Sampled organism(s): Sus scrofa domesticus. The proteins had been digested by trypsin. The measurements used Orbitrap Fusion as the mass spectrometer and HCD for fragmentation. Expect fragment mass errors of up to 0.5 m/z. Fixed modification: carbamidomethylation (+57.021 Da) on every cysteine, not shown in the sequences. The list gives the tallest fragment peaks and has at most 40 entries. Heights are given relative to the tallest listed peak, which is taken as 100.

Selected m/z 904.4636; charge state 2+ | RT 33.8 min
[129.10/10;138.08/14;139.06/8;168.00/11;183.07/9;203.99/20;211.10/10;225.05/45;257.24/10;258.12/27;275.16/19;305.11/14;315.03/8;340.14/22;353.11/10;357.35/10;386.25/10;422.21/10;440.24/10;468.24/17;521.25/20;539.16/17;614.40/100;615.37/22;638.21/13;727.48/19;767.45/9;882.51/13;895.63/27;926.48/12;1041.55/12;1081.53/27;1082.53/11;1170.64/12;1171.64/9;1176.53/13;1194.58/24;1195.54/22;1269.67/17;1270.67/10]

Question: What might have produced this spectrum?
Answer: HSQSVVEDAQLPLEQK, 99%

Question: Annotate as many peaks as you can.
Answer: y2 at 275.16, y5 at 614.40, y6 at 727.48, y8 at 926.48, y9 at 1041.55, y10 at 1170.64, y11 at 1269.67, b2 at 225.05, b3 at 353.11, b4 at 440.24, b5 at 539.16, b6 at 638.21, b7 at 767.45, b8 at 882.51, b10 at 1081.53, b11 at 1194.58, y1-H2O at 129.10, y2-H2O at 257.24, y2-NH3 at 258.12, y3-H2O at 386.25, b4-H2O at 422.21, b5-H2O at 521.25, b11-H2O at 1176.53, precursor-H2O 2+ at 895.63, y5 isotope at 615.37, b10 isotope at 1082.53, y10 isotope at 1171.64, b11 isotope at 1195.54, y11 isotope at 1270.67

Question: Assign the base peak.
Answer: Ion y5 is the peak at m/z 614.40: the last 5 residues (PLEQK), charge 1+.

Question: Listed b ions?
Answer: b2, b3, b4, b5, b6, b7, b8, b10 and b11.

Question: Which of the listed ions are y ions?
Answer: y2, y5, y6, y8, y9, y10 and y11.

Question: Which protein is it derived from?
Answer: IQ motif containing GTPase activating protein 2 (IQGAP2, A0A8D2A983), residues 1355 to 1370; the same sequence is also encoded elsewhere (other genes: 5).